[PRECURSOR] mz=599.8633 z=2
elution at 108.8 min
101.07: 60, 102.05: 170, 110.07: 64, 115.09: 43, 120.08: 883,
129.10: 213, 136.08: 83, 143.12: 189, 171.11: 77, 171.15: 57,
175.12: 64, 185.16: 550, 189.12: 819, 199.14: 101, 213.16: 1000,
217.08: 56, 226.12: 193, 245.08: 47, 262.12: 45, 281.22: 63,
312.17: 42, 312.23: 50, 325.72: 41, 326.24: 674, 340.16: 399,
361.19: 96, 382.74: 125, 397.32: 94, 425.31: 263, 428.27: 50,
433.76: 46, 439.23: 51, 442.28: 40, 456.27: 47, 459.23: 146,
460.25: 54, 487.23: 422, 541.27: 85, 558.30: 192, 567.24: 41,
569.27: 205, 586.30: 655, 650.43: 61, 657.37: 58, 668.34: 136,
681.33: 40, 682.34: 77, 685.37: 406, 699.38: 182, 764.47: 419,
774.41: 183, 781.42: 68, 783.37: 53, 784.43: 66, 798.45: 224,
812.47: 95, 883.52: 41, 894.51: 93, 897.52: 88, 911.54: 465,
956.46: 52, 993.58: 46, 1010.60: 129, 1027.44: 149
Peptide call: VLIVPQNFVVA [near certain]
Modifications: none; Matched intensity: 71%; Bond coverage: 7 of 10; Neutral mass: 1197.712 Da; Residues the ladder does not order: V1-L2, P5-Q6, V10-A11
Fragment annotation:
101.07 → immonium Q
120.08 → immonium F
171.11 → y2-H2O
171.15 → int VV-CO
185.16 → a2
189.12 → y2
199.14 → int VV
213.16 → b2
226.12 → int PQ
262.12 → int NF
326.24 → b3
340.16 → int PQN
361.19 → int NFV
397.32 → a4
425.31 → b4
439.23 → int VPQN
460.25 → int NFVV
487.23 → int PQNF
586.30 → int PQNFV
650.43 → b6
685.37 → int PQNFVV
764.47 → b7
774.41 → y7
894.51 → b8-NH3
911.54 → b8
993.58 → b9-NH3
1010.60 → b9

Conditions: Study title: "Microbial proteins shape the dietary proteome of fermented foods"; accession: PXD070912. Conditions of this sample: material: tempeh; extract: SDS lysate, S-Trap tryptic peptides. The protease here was trypsin. Instrument: Orbitrap Exploris 480, HCD.